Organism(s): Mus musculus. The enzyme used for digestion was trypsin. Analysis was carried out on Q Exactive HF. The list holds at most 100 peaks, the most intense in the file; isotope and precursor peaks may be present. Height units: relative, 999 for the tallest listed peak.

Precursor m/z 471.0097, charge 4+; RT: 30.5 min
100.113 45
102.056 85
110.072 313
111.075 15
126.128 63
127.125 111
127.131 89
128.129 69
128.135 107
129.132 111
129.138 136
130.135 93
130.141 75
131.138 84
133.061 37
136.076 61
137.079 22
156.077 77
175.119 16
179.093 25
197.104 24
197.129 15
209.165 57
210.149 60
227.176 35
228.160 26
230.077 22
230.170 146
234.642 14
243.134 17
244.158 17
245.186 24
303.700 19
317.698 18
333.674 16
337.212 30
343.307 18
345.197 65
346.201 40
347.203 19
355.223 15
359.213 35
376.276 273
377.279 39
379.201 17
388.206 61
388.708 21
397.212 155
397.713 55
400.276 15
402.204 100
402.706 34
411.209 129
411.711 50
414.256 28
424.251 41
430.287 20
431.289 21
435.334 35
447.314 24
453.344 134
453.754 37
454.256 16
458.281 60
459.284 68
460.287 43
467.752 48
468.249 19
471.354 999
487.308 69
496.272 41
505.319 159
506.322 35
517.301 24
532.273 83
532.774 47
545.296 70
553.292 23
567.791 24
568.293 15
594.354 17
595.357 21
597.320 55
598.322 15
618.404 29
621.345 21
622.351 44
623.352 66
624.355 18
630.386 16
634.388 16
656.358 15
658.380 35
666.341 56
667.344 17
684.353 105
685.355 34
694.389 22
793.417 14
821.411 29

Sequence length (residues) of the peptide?
12 residues.

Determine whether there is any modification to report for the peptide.
Yes, the peptide is modified: a TMT 6/10/11-plex tag on the N-terminus and a TMT 6/10/11-plex tag on K12.

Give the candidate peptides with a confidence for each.
#1 [+229.1629]-EHTSHLEAELEK[+229.1629] - 0.99

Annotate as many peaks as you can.
102.056 Imm-E; 110.072 Imm-H; 111.075 Imm-H iso1; 126.128 reporter ion; 127.125 reporter ion; 127.131 reporter ion; 128.129 reporter ion; 128.135 reporter ion; 129.132 reporter ion; 129.138 reporter ion; 130.135 reporter ion; 130.141 reporter ion; 131.138 reporter ion; 230.170 intact tag; 243.134 internal LE; 244.158 y2-H2O^2+; 333.674 b4-H2O^2+; 359.213 b1; 376.276 y1; 377.279 y1 iso1; 402.204 b5-H2O^2+; 402.706 b5-H2O^2+ iso1; 411.209 b5^2+; 411.711 b5^2+ iso1; 467.752 b6^2+; 468.249 b6^2+ iso1; 487.308 y2-H2O; 496.272 b2; 505.319 y2; 506.322 y2 iso1; 532.273 b7^2+; 532.774 b7^2+ iso1; 567.791 b8^2+; 568.293 b8^2+ iso1; 597.320 b3; 598.322 b3 iso1; 618.404 y3; 656.358 a4; 666.341 b4-H2O; 667.344 b4-H2O iso1; 684.353 b4; 685.355 b4 iso1; 793.417 a5; 821.411 b5

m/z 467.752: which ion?
The ion at m/z 467.752 is b6^2+, corresponding to the first 6 residues (EHTSHL), charge 2+.

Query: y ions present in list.
y1, y2 and y3.

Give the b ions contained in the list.
b1, b2, b3, b4, b5, b6, b7 and b8.

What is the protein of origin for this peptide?
Ribosome-binding protein 1 (Rrbp1, Q99PL5), residues 1395 to 1406.